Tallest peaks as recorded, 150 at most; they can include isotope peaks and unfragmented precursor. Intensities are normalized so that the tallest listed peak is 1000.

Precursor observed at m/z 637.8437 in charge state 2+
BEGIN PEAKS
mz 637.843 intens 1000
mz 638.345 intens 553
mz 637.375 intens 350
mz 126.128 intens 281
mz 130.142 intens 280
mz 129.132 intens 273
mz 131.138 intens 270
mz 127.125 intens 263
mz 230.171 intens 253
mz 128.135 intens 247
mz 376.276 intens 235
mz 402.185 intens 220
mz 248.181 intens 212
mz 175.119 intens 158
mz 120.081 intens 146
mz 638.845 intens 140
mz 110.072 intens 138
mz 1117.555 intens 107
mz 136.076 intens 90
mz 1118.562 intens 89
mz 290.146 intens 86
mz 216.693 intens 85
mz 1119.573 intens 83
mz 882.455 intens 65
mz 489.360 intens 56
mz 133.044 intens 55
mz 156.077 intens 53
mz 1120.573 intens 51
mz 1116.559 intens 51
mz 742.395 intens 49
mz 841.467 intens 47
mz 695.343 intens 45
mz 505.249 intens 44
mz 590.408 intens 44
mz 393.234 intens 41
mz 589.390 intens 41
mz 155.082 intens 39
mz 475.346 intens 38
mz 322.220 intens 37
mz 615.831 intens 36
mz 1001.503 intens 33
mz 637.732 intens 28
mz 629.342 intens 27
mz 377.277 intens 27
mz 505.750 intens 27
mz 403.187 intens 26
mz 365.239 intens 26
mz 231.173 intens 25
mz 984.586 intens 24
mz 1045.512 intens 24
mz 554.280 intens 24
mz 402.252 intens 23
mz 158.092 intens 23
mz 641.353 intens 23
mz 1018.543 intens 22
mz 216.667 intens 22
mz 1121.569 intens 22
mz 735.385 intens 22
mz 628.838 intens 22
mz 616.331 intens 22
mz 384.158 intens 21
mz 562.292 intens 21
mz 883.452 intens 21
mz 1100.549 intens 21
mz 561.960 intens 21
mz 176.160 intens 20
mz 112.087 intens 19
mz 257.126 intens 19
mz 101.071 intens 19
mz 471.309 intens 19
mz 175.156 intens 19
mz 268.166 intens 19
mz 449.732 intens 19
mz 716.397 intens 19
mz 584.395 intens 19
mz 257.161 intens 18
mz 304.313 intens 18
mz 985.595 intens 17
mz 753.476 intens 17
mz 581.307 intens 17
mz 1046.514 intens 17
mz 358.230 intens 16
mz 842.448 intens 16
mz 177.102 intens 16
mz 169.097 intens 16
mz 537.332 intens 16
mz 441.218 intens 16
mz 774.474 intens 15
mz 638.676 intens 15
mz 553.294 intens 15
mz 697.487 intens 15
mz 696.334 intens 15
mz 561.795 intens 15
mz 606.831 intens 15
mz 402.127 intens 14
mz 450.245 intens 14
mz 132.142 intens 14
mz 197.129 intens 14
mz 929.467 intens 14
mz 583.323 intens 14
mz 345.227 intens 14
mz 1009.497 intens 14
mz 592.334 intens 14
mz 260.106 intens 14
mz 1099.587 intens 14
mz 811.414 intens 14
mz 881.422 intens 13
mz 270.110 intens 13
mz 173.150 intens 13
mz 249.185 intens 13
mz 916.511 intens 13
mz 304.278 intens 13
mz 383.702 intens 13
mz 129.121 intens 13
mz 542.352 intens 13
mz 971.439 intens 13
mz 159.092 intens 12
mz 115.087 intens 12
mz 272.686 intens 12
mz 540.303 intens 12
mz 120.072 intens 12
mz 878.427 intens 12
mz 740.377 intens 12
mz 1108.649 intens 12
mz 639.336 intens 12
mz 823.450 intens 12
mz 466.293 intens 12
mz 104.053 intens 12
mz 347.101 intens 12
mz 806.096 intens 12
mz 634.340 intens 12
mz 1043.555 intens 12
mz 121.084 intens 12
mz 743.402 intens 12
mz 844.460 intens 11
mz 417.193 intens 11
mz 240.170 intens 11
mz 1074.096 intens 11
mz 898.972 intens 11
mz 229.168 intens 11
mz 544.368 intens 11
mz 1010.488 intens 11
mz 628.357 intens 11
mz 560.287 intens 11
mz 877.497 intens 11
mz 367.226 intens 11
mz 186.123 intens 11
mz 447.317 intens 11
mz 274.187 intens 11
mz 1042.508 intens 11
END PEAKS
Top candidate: [+229.1629]-YFTTVC[+57.0215]VR, 99%
Mods: a TMT 6/10/11-plex tag on the N-terminus and carbamidomethylation on C6
Molecular formula: C55[13C]4H92N13[15N]O15S
Matched intensity: 56%
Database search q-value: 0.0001
Taxon: Rattus norvegicus
Neutral mass: 1273.673 Da
Fragment matches: 175.119 y1 | 274.187 y2 | 634.340 y5 | 735.385 y6 | 882.455 y7 | 393.234 b1 | 540.303 b2 | 641.353 b3 | 742.395 b4 | 841.467 b5 | 1001.503 b6 | 1100.549 b7 | 158.092 y1-17 | 257.161 y2-17 | 417.193 y3-17 | 823.450 b5-18 | 365.239 a1 | 628.838 precursor-18^2+ | 637.843 precursor^2+ | 112.087 imm(R-17) | 120.081 imm(F) | 133.044 imm(C(cam)) | 136.076 imm(Y) | 230.171 intact tag | 126.128 tag reporter | 127.125 tag reporter | 128.135 tag reporter | 129.132 tag reporter | 130.142 tag reporter | 131.138 tag reporter | 121.084 imm(F) iso1 | 132.142 tag reporter iso1 | 231.173 intact tag iso1 | 629.342 precursor-18^2+ iso1 | 638.345 precursor^2+ iso1 | 638.845 precursor^2+ iso2 | 743.402 b4 iso1 | 883.452 y7 iso1

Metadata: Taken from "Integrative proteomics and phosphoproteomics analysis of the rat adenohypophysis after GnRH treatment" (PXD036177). The specimen is from Rattus norvegicus. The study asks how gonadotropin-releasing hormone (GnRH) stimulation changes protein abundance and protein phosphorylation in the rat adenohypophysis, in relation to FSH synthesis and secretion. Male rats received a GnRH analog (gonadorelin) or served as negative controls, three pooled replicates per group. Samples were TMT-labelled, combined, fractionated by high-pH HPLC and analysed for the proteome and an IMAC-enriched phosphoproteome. Sample details: material: adenohypophysis; multiplexed conditions: negative control and GnRH (gonadorelin) treated. The protease here was trypsin. Fragmentation by HCD; spectra measured on Q Exactive HF.